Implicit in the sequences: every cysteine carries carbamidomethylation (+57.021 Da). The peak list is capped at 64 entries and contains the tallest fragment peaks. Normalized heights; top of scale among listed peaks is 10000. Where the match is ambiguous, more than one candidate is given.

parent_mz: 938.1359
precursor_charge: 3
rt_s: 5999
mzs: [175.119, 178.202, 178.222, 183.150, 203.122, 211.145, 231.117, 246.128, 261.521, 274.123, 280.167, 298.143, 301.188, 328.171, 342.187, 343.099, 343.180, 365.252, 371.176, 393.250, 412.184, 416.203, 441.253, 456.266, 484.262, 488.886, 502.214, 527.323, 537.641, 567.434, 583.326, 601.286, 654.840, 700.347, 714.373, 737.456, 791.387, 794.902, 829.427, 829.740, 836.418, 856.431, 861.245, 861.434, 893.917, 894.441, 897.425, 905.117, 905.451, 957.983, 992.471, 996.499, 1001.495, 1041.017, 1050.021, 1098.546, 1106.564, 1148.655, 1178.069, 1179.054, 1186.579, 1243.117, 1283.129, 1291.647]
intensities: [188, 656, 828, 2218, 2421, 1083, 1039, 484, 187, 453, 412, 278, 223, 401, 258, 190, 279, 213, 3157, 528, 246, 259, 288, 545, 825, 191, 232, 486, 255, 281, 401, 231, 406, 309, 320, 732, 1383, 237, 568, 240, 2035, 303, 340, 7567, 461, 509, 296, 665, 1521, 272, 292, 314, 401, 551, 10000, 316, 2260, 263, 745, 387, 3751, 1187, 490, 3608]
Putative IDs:
1) VMPICLPSKDYAEVGRVGYVSGW(ox)GR | 0.65
2) anything else | 0.35
Observed mass: 2811.386 Da
Explained peaks:
y1	175.119
internal PI-CO	183.150
a2	203.122
internal PI	211.145
b2	231.117
internal IC-CO	246.128
internal IC	274.123
b3	328.171
internal MPI	342.187
internal PIC	371.176
y3-H2O	416.203
b4	441.253
internal PICL	484.262
internal MPIC	502.214
b5	601.286
y12++	654.840
b6	714.373
y15++	836.418
y23+++	861.434
y8	897.425
y24+++	905.117
y24+++ isotope	905.451
y17++	957.983
y9	996.499
y18++	1001.495
y19-H2O++	1041.017
y19++	1050.021
y20++	1106.564
y21-NH3++	1178.069
y21++	1186.579
y22++	1243.117
y23-NH3++	1283.129
y23++	1291.647

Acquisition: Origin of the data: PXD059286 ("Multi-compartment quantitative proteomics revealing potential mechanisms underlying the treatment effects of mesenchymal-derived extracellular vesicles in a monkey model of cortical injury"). Derived from Macaca mulatta. Sample conditions: material: depleted plasma; health: cortical injury of primary motor cortex; time: 14 days after injury (before second infusion). The digestion used trypsin. The fragmentation method was HCD, and the measurements were made on Orbitrap Fusion Lumos.